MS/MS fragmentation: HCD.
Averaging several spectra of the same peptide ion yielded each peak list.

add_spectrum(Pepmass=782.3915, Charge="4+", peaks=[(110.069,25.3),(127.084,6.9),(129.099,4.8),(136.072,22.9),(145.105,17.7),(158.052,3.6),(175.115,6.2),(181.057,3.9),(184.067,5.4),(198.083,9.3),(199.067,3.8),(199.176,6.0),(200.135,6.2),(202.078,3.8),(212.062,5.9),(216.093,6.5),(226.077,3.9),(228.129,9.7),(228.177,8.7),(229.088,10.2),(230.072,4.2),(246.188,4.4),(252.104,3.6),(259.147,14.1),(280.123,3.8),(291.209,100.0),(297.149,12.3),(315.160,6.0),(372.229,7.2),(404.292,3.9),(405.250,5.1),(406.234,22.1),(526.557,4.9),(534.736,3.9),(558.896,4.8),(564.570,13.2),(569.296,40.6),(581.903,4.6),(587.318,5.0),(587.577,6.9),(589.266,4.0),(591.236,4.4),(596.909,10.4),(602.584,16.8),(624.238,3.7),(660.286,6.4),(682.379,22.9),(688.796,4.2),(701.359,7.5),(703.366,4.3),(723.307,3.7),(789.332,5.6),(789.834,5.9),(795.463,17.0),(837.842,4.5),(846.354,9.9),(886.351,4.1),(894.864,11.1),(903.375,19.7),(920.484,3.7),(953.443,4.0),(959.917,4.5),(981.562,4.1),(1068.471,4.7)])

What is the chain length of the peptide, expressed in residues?
25 residues long.

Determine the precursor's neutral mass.
3125.537 Da, from (m/z − 1.00728) × 4.

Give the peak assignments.
291.209 -> y1, 406.234 -> y2, 569.296 -> y3, 682.379 -> y4, 795.463 -> y5, 981.562 -> y7, 259.147 -> b1, 372.229 -> b2, 587.318 -> b4, 701.359 -> b5, 953.443 -> b7, 1068.471 -> b8, 534.736 -> b8^2+, 660.286 -> b10^2+, 688.796 -> b11^2+, 789.332 -> b13^2+, 526.557 -> b13^3+, 846.354 -> b14^2+, 564.570 -> b14^3+, 903.375 -> b15^2+, 602.584 -> b15^3+, 959.917 -> b16^2+, 723.307 -> b12-H2O^2+, 837.842 -> b14-NH3^2+, 894.864 -> b15-NH3^2+, 184.067 -> int. SN-H2O, 198.083 -> int. TN-H2O, 200.135 -> int. NI-CO, 202.078 -> int. SN, 216.093 -> int. TN, 228.129 -> int. NI, 229.088 -> int. NN, 252.104 -> int. NH, 297.149 -> int. VQS-H2O, 315.160 -> int. VQS, 110.069 -> imm H, 136.072 -> imm Y, 145.105 -> tag ion, 789.834 -> b13^2+ 13C

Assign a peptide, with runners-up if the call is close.
  (+144.10)-NITNNHDDHNGSNNNIVQSVIIYDK(+144.10) (confidence 0.99)

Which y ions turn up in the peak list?
y1, y2, y3, y4, y5 and y7.

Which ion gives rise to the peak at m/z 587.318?
The signal at m/z 587.318 corresponds to b4, namely the first 4 residues (NITN), charge 1+.